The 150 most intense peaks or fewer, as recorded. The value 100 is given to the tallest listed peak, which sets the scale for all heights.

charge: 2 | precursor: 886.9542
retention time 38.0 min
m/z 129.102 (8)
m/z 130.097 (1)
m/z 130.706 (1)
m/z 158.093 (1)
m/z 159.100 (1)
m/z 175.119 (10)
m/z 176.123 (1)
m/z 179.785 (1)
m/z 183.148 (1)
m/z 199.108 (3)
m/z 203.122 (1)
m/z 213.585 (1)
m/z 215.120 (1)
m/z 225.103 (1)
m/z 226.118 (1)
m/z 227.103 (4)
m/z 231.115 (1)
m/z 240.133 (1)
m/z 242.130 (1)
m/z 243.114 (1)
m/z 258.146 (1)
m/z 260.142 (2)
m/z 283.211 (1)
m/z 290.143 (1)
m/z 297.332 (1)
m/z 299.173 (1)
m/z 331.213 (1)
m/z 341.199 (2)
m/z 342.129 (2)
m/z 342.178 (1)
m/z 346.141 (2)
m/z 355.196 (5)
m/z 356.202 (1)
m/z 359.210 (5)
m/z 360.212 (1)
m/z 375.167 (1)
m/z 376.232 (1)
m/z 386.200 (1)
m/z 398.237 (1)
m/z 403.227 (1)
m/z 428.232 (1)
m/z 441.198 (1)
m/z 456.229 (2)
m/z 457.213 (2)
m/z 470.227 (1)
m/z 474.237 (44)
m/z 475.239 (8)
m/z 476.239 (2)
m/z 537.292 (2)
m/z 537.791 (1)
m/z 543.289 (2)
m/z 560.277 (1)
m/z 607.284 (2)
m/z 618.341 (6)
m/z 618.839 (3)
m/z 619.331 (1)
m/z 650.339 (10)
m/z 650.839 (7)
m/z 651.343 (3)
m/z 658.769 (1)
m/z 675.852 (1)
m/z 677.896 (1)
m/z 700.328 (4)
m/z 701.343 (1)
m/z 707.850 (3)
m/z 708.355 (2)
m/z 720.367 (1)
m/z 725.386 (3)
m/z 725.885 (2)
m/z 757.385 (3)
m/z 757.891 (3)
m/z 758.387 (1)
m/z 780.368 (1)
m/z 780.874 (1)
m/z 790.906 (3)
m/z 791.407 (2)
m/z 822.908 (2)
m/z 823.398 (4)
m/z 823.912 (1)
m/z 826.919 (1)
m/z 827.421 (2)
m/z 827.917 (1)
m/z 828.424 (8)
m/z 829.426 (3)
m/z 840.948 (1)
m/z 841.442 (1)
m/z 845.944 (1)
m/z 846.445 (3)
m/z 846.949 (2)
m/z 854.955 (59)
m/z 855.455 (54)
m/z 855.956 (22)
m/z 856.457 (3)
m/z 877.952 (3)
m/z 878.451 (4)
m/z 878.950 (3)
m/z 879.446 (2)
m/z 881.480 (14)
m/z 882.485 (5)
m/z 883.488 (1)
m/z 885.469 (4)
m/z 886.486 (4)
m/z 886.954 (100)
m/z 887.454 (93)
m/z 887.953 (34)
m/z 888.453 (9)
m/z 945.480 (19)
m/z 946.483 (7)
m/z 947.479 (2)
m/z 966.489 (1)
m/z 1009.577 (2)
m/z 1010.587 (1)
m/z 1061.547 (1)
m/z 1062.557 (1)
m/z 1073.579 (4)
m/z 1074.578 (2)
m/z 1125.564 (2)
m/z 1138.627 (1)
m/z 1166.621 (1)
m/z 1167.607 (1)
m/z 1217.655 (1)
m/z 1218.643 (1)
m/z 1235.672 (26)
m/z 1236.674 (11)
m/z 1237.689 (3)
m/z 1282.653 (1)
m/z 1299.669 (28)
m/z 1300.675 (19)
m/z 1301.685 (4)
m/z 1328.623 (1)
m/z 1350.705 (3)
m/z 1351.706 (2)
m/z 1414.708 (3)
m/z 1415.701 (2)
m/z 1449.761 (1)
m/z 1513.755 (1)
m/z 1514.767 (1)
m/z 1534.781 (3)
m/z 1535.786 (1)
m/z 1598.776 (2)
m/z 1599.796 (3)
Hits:
1. KMVDPEKPQLGM[Oxidation]IDR | secure
Modifications: oxidation on M12; Formula: C75H129N21O24S2; Precursor error: -1.3 ppm; Matched intensity: 93%; Bond coverage: 11 of 14; Protein match: Poly [ADP-ribose] polymerase 1 (PARP1, P09874); Organism: Homo sapiens; Measured neutral mass: 1771.894 Da
Labelled peaks: precursor²⁺ 886.954, precursor²⁺ iso1 887.454, precursor-CH4SO²⁺ 854.955, precursor-CH4SO²⁺ iso1 855.455, b4 474.237, precursor²⁺ iso2 887.953, y11 1299.669, y11-CH4SO 1235.672, precursor-CH4SO²⁺ iso2 855.956, y11 iso1 1300.675, y8 945.480, y8-CH4SO 881.480, y11-CH4SO iso1 1236.674, y11²⁺ 650.339, y1 175.119, precursor²⁺ iso3 888.453, b4 iso1 475.239, b7 828.424, y11²⁺ iso1 650.839, y8 iso1 946.483, y11-CH4SO²⁺ 618.341, PEK internal 355.196, y8-CH4SO iso1 882.485, b3 359.210, y11 iso2 1301.685, b6 700.328, precursor-H2O²⁺ iso1 878.451, y9 1073.579, PE internal 227.103, precursor-H2O²⁺ iso2 878.950, y12²⁺ 707.850, y12-CH4SO 1350.705, precursor-CH4SO²⁺ iso3 856.457, y13²⁺ iso1 757.891, y13²⁺ 757.385, PE-CO internal 199.108, b7 iso1 829.426, precursor-H2O²⁺ 877.952, y12 1414.708, y14-CH4SO²⁺ 790.906, y11²⁺ iso2 651.343, b14-CH4SO 1534.781, y13-CH4SO²⁺ 725.386, y11-CH4SO²⁺ iso1 618.839, b4-NH3 457.213, y14²⁺ 822.908, b3-H2O 341.199, precursor-H2O²⁺ iso3 879.446, y9²⁺ 537.292, y9-CH4SO 1009.577, y14-CH4SO²⁺ iso1 791.407, DPE internal 342.129, b2 260.142, y9 iso1 1074.578, y13-CH4SO²⁺ iso1 725.885, MVD internal 346.141, y5 607.284, b4-H2O 456.229, y12 iso1 1415.701, b14 1598.776, y8 iso2 947.479, y5-CH4SO 543.289, y12-CH4SO iso1 1351.706, b4 iso2 476.239, y12²⁺ iso1 708.355, y13 1513.755, y13 iso1 1514.767, b14-CH4SO iso1 1535.786, DPEK internal 470.227, y13-CH4SO 1449.761, b2-H2O 242.130, y12-CH4SO²⁺ 675.852, PEK internal iso1 356.202, y9²⁺ iso1 537.791, y11-NH3 1282.653, EK-H2O internal 240.133, a10 1138.627, b3 iso1 360.212, b10 1166.621, MV internal 231.115, y8-CH4SO iso2 883.488, y9-CH4SO iso1 1010.587, y13²⁺ iso2 758.387, b2-NH3 243.114, y6 720.367, VDPE internal 441.198, y3 403.227, a3 331.213, EK internal 258.146, y3-NH3 386.200, y2 290.143, PQ internal 226.118, y1 iso1 176.123, y1-NH3 158.093, MV-CO internal 203.122

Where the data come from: Sample from Homo sapiens. Recorded for this sample: method: label-free. Protease for the digest: trypsin. Dissociation method: HCD.